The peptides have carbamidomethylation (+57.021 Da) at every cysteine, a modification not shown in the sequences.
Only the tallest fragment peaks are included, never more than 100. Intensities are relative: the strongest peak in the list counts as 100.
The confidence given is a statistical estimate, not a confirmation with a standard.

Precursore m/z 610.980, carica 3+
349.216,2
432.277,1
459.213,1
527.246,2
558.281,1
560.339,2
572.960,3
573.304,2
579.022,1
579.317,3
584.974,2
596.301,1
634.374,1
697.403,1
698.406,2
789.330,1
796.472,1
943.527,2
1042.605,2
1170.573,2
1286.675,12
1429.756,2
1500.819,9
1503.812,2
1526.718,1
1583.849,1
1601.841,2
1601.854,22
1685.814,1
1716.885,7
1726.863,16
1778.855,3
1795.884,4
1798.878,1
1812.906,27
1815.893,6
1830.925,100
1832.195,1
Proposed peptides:
- NDTK(hib)EDVFVHQTAIK (fairly confident)
Modifications: hydroxyisobutyrylation on K4; Calculated monoisotopic mass: 1829.9159 Da; Explained intensity: 67%; Bonds covered: 11 of 14; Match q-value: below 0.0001; Measured neutral mass: 1829.918 Da
Peak assignments:
- y4+, 432.28
- b4-H2O+, 527.25
- K(hib)EDV internal, 558.28
- y5+, 560.34
- y10++, 579.32
- y6+, 697.40
- b6+, 789.33
- y7+, 796.47
- y8+, 943.53
- y9+, 1042.61
- y11+, 1286.68
- y12+, 1500.82
- y13-H2O+, 1583.85
- y13+, 1601.85
- y14+, 1716.89
- precursor+, 1830.93

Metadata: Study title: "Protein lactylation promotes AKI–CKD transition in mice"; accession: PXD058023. The origin of the sample is Mus musculus. The sample: material: kidney. The digest was prepared with trypsin. Tandem mass spectra were obtained on timsTOF Pro. The software merged each recognised isotope cluster into one peak at charge 1.